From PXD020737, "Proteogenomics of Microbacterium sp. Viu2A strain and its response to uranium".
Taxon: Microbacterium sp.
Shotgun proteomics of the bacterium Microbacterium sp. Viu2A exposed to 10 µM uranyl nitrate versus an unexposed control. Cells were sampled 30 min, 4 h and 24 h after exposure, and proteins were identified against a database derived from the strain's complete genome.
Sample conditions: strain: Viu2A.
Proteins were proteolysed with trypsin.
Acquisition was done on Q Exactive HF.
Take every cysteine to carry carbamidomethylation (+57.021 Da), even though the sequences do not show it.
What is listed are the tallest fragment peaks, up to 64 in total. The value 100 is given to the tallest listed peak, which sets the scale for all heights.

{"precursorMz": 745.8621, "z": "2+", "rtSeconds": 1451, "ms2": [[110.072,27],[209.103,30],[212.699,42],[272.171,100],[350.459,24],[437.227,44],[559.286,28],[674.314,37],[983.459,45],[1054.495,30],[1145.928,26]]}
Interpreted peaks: imm. H = 110.072 | int HA = 209.103 | y2 = 272.171 | b3 = 437.227 | y5 = 559.286 | y6 = 674.314 | y9 = 983.459 | y10 = 1054.495
Candidates, best first:
1. LWHAATHN[+0.9840]GTEPR 90%
Modifications: deamidation on N8; Formula: C65H95N21O20; Mass error: +2.3 ppm; Bond coverage: 5 of 12; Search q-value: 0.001; Stretches of unproven order: L1-H3, A5-H7, G9-E11, P12-R13